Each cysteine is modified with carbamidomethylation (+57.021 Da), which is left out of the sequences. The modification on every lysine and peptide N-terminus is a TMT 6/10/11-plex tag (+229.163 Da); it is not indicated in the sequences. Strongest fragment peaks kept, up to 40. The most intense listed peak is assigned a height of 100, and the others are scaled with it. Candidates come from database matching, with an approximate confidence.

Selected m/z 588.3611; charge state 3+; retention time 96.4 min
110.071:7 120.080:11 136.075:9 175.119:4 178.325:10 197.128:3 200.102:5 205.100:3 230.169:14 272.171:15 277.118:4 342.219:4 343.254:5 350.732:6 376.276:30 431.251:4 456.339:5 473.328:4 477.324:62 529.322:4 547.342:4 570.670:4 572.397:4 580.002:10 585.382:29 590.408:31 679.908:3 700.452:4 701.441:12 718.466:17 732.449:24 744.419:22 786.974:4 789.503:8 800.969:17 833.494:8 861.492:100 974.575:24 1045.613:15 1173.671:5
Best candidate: LLEFELAQLTK 0.99
Modified residues: only the fixed ones
Chemical formula: C77[13C]8H141N15[15N]2O22
Monoisotopic mass: 1762.0646 Da
Mass error: -1.8 ppm
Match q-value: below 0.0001
From protein: Rho-associated protein kinase 1 (ROCK1, Q13464)
Protein positions: 820-830
Observed mass: 1762.061 Da
Residues the ladder does not order: none
Fragment ions:
mz,ion
120.080,imm(F)
200.102,int. AQ
230.169,cleaved tag
277.118,int. EF
343.254,b1
350.732,y4-H2O(2+)
376.276,y1
456.339,b2
477.324,y2
572.397,y3-H2O
585.382,b3
590.408,y3
700.452,y4-H2O
701.441,y4-NH3
718.466,y4
732.449,b4
789.503,y5
833.494,a5
861.492,b5
974.575,b6
1045.613,b7
1173.671,b8

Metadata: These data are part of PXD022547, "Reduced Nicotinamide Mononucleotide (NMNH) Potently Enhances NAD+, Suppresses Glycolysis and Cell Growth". The sample under study is from Homo sapiens. Sample conditions: material: cultured cells. The digestion used trypsin. Measured on Orbitrap Fusion Lumos (HCD).